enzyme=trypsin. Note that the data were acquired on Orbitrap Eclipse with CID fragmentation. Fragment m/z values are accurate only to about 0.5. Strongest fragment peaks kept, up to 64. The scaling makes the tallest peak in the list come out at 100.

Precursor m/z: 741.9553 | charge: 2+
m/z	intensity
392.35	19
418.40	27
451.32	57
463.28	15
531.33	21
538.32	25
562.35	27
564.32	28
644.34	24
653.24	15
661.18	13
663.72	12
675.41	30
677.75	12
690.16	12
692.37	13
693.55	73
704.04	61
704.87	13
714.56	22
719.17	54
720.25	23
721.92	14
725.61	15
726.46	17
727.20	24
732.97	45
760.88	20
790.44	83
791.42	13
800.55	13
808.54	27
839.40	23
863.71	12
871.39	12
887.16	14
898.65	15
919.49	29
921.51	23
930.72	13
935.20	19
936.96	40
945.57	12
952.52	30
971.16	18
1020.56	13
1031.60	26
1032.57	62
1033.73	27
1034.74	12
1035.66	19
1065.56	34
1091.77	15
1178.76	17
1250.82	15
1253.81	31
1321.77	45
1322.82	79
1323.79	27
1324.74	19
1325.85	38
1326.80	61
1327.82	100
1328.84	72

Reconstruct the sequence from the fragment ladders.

In neutral form, the 2+ precursor at m/z 741.9553 has a mass of 1481.896 Da.

For the y series, read from the C-terminus and start from water plus a proton (19.018):
y1 451.32: +432.30 = K(+304.21)
y2 564.32: +113.00 = L/I
y3 693.55: +129.23 = E
y4 808.54: +114.99 = D
y5 921.51: +112.97 = L/I
y6 1020.56: +99.05 = V
y7 1091.77: +71.21 = A
What is left from the last y ion to MH+: 391.13 = S with the terminal +304.21

The b series goes from the N-terminus, and its starting value is a proton (1.007):
b1 392.35: +391.34 = S with the terminal +304.21
b2 463.28: +70.93 = A
b3 562.35: +99.07 = V
b4 675.41: +113.06 = L/I
b5 790.44: +115.03 = D
b6 919.49: +129.05 = E
b7 1032.57: +113.08 = L/I
MH+ less water exceeds the last b ion by 432.32, corresponding to K(+304.21)

The assignment is [+304.2071]-SAVLDELK[+304.2071], and calculation gives its mass as 1481.895 Da. The steps do not tell L from I, so the letters chosen there are not shown by the ladders.

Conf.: 99%
Assigned peaks: 790.44 [b(5)]; 693.55 [y(3)]; 1032.57 [b(7)]; 451.32 [y(1)]; 732.97 [precursor-H2O++]; 675.41 [b(4)]; 919.49 [b(6)]; 564.32 [y(2)]; 1033.73 [b(7) isotope]; 562.35 [b(3)]; 808.54 [y(4)]; 921.51 [y(5)]; 392.35 [b(1)]; 463.28 [b(2)]; 1091.77 [y(7)]; 1020.56 [y(6)]